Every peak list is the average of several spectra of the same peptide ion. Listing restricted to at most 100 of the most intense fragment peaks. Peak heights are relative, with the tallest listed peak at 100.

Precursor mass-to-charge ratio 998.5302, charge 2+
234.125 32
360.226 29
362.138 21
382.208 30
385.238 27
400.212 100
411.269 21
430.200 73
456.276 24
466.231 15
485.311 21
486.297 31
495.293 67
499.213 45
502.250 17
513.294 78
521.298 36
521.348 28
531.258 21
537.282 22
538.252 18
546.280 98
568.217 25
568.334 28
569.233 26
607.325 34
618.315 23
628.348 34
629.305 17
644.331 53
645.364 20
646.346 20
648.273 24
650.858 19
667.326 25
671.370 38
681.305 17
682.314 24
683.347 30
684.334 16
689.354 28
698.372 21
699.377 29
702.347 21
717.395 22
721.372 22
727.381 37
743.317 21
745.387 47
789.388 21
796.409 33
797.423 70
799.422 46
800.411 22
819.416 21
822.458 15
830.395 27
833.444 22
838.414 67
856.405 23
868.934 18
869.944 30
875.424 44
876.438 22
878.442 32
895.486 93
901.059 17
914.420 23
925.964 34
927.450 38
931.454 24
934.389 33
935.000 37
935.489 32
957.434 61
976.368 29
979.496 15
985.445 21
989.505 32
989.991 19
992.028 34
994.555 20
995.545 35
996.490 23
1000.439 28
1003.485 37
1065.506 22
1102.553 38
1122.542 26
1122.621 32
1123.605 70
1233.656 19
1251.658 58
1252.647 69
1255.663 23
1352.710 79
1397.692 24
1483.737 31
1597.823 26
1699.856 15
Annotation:
| m/z | ion |
|---|---|
| 400.212 | b5+ |
| 546.280 | y5+ |
| 895.486 | y8+ |
| 1352.710 | y13+ |
| 513.294 | b6+ |
| 1252.647 | y12+ iso1 |
| 495.293 | b6-H2O+ |
| 1251.658 | y12+ |
| 644.331 | b7+ |
| 745.387 | b8+ |
| 727.381 | b8-H2O+ |
| 925.964 | y18-NH3++ |
| 796.409 | y7+ |
| 878.442 | y8-NH3+ |
| 1122.621 | y11+ |
| 989.505 | parent-H2O++ |
| 1483.737 | y14+ |
| 382.208 | b5-H2O+ |
| 683.347 | y6+ |
| 360.226 | y3+ |
| 385.238 | int(LGTL) |
| 931.454 | b10+ |
| 856.405 | b9-H2O+ |
| 717.395 | a8+ |
| 362.138 | int(MTE) |
| 994.555 | y9+ |
| 989.991 | parent-NH3++ |
| 1233.656 | y12-H2O+ |
| 868.934 | y17-H2O++ |
Top hit: GALGTLMTEGAVVIHGENVK - 99%
PTMs: none
Monoisotopic mass: 1995.0459 Da
Cleavages seen: 12 of 19
Order not shown by the fragments: G1-T5, G16-E17, N18-K20

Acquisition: Material from Zea mays was analysed. Fragmentation technique: CID.